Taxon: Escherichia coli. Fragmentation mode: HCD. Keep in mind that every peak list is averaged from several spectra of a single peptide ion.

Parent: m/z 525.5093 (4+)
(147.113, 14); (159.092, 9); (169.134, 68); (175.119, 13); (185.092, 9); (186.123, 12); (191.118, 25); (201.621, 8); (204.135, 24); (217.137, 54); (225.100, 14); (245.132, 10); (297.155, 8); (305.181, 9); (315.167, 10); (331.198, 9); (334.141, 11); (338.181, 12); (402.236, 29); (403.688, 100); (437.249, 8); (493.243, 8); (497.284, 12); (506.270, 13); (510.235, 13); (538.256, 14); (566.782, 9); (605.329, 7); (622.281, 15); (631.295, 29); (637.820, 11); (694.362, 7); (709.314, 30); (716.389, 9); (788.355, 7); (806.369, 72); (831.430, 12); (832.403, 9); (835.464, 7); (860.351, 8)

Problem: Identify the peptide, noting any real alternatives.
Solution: ISHVSVSQWERGDSEPTGK
Match confidence: 0.99
Other contenders: -

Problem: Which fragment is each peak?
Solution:
| m/z | ion |
|---|---|
| 147.11 | y1 |
| 204.14 | y2 |
| 305.18 | y3 |
| 402.24 | y4 |
| 201.62 | y4++ |
| 538.26 | y10++ |
| 631.30 | y11++ |
| 338.18 | b3 |
| 437.25 | b4 |
| 186.12 | y2-H2O |
| 506.27 | b5-H2O |
| 297.16 | internal-VSQ-H2O |
| 315.17 | internal-VSQ |
| 159.09 | Imm-W |

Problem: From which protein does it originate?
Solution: HTH-type transcriptional regulator DicA (dicA, P06966), residues 32 to 50.

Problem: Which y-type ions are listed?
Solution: y1, y2, y3, y4, y10 and y11.

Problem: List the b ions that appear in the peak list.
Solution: b3 and b4.

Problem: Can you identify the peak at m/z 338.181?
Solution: m/z 338.181 is labelled b3, which refers to the first 3 residues (ISH), charge 1+.